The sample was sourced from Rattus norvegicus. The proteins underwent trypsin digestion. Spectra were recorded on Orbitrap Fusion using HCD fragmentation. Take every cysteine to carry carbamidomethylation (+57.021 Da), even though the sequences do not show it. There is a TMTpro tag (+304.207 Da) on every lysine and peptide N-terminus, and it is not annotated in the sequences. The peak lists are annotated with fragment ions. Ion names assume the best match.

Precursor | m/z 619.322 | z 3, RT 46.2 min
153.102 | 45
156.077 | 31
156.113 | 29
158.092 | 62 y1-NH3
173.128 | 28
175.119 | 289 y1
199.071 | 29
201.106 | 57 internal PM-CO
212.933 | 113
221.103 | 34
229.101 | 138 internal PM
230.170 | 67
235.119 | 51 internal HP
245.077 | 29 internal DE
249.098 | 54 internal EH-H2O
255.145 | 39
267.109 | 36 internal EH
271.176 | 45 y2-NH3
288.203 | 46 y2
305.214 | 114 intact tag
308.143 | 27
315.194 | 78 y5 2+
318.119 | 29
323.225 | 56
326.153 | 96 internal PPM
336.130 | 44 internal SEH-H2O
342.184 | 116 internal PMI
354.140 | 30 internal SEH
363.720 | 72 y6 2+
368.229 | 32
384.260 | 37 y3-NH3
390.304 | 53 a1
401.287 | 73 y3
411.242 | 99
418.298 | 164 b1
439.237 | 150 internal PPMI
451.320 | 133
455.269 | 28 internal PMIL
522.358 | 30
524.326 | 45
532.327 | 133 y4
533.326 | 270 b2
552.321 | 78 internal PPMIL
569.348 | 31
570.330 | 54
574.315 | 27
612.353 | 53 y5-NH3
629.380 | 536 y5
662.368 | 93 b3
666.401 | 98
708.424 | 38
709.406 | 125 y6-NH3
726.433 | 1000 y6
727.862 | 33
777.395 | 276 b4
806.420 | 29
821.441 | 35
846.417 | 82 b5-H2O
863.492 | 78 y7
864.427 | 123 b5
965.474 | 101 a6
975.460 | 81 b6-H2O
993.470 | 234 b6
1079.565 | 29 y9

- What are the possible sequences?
  LDEDSEHPPMILR - very high

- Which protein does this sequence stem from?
  WD repeat domain phosphoinositide-interacting protein 2 (Wipi2, Q6AY57), residues 431 to 443.

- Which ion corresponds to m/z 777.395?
  The m/z 777.395 peak is b4, meaning the first 4 residues (LDED), charge 1+.